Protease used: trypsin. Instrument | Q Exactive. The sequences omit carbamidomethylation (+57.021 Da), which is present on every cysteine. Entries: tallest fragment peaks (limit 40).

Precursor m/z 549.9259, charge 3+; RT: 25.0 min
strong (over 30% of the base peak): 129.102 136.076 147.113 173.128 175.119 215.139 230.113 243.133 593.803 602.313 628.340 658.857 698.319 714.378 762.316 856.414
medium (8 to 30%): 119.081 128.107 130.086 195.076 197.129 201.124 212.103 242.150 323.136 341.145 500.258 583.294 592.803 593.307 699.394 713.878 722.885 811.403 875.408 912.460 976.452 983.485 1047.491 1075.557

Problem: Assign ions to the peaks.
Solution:
| m/z | ion |
|---|---|
| 175.12 | y1 |
| 215.14 | a2 |
| 243.13 | b2 |
| 500.26 | y4 |
| 583.29 | y5-64 |
| 698.32 | y6-64 |
| 762.32 | y6 |
| 811.40 | y7-64 |
| 875.41 | y7 |
| 912.46 | y8-64 |
| 976.45 | y8 |
| 983.49 | y9-64 |
| 1047.49 | y9 |

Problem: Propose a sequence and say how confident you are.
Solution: LEETQATLDM(+15.99)SHTR
Match probability: 99%